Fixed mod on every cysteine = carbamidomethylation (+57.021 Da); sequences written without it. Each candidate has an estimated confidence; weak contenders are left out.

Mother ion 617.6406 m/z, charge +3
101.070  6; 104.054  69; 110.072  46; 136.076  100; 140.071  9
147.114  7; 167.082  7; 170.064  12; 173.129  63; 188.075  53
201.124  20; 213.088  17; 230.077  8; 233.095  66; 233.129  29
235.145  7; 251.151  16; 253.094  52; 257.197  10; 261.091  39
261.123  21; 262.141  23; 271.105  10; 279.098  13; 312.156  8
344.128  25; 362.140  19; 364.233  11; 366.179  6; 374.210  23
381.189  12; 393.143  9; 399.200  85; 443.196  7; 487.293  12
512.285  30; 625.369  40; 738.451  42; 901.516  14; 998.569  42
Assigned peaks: 147.114 [y1], 262.141 [y2], 399.200 [y3], 512.285 [y4], 625.369 [y5], 738.451 [y6], 901.516 [y7], 998.569 [y8], 261.091 [b2], 362.140 [b3], 381.189 [y3-H2O], 344.128 [b3-H2O], 443.196 [b4-H2O], 233.095 [a2], 173.129 [TV-CO internal], 201.124 [TV internal], 230.077 [DN internal], 233.129 [PY-CO internal], 251.151 [IH internal], 253.094 [HD internal], 261.123 [PY internal], 279.098 [YD internal], 364.233 [LIH internal], 366.179 [IHD internal], 374.210 [PYI internal], 393.143 [YDN internal], 487.293 [PYIL internal], 104.054 [Imm-M], 110.072 [Imm-H], 136.076 [Imm-Y]
Proposed sequence: METVYDNPYILIHDK
Reliability: 0.99
Formula: C84H127N19O26S
Monoisotopic mass: 1849.8920 Da
Mass error: +4.3 ppm
Intensity explained: 87%
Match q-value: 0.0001
Protein match: Chaperonin GroEL (groEL, A0AA87TFM2)
Location: 210-224
Observed mass: 1849.900 Da

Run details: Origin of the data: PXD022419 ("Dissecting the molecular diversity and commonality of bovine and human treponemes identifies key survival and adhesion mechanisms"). The proteins had been digested by trypsin. Measured on Q Exactive.